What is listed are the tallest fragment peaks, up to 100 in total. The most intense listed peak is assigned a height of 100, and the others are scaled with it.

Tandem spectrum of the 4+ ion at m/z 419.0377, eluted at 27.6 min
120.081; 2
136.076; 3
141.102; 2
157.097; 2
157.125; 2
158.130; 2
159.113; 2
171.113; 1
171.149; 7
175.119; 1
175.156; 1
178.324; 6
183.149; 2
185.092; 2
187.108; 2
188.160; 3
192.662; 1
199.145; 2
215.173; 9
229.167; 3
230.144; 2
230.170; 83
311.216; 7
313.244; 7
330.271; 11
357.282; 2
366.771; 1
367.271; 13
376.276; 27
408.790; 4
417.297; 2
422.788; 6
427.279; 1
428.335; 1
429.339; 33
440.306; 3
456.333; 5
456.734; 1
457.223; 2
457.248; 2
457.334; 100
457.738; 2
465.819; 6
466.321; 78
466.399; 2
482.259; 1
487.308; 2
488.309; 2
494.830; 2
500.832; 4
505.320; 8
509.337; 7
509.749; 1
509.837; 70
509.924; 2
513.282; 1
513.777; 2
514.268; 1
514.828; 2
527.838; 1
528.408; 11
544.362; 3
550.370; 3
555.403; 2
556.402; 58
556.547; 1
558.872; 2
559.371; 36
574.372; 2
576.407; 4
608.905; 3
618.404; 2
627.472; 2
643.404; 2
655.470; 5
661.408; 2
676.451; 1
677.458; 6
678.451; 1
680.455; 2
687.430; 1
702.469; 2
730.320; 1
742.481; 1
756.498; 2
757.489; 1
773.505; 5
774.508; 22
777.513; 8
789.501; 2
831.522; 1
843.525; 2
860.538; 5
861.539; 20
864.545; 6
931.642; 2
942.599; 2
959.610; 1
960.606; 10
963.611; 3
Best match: K[TMT6plex]VVVSPTK[TMT6plex]K[TMT6plex]
Estimated confidence: 90%
Chemical formula: C69[13C]12H144N15[15N]3O18 | Matched intensity: 70% | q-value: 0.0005 | Taxon: Homo sapiens | Neutral mass: 1672.122 Da | Order not shown by the fragments: K1-V2, P6-T7
Assigned peaks:
376.276  y1 +K[TMT6plex]
367.271  y2 2+ +K[TMT6plex]
931.642  y4 +PT
466.321  y4 2+
311.216  y4 3+
509.837  y5 2+ +S
559.371  y6 2+ +V
608.905  y7 2+ +V
457.334  b2 +K[TMT6plex]V
556.402  b3 +V
655.470  b4 +V
408.790  y3-H2O 2+
500.832  y5-H2O 2+
550.370  y6-H2O 2+
440.306  b2-NH3
330.271  a1
429.339  a2
528.408  a3
627.472  a4
157.097  int(SP-CO)
159.113  int(VS-CO)
171.149  int(VV-CO)
185.092  int(SP)
187.108  int(VS)
199.145  int(VV)
230.170  whole tag

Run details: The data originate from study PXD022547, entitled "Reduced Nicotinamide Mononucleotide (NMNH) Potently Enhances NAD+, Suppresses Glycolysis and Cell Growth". This sample is of Homo sapiens origin. Conditions of this sample: material: cultured cells. Digestion enzyme: trypsin. These are HCD spectra acquired on Orbitrap Fusion Lumos.